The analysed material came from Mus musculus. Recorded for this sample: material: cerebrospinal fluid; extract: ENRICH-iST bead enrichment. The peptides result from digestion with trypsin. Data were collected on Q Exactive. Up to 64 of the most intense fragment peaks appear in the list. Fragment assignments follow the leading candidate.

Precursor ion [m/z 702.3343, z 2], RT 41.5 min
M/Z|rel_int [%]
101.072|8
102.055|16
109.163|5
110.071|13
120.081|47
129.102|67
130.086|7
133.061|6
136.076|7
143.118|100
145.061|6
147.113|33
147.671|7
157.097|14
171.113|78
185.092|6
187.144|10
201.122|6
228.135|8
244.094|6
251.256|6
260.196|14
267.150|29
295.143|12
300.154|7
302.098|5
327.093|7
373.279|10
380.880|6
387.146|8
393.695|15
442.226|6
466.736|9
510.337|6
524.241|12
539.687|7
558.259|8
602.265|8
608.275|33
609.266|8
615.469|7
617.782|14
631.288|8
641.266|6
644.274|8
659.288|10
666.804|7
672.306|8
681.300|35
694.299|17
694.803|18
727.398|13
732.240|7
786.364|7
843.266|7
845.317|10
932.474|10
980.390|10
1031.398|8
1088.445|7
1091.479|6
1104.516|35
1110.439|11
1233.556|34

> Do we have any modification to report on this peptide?
Yes. The peptide carries the following: carbamidomethylation on C6.

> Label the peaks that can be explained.
147.113 → y1 +K
260.196 → y2 +L
373.279 → y3 +I
510.337 → y4 +H
932.474 → y7 +C[+57.0215]DF
466.736 → y7(2+)
524.241 → y8(2+) +D
1104.516 → y9 +G
1233.556 → y10 +E
666.804 → y11(2+) +V
171.113 → b2 +AV
300.154 → b3 +E
1031.398 → b9
129.102 → y1-H2O
130.086 → y1-NH3
608.275 → y10-H2O(2+)
143.118 → a2
302.098 → int EGD
102.055 → immonium E
110.071 → immonium H
120.081 → immonium F

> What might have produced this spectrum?
AVEGDC[+57.0215]DFHILK (confidence 0.99)

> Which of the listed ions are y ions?
y1, y2, y3, y4, y7, y8, y9, y10 and y11.

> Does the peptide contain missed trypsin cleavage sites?
No missed cleavages.

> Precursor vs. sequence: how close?
The m/z calculates to 702.3348, so the error is -0.8 ppm.

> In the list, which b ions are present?
b2, b3 and b9.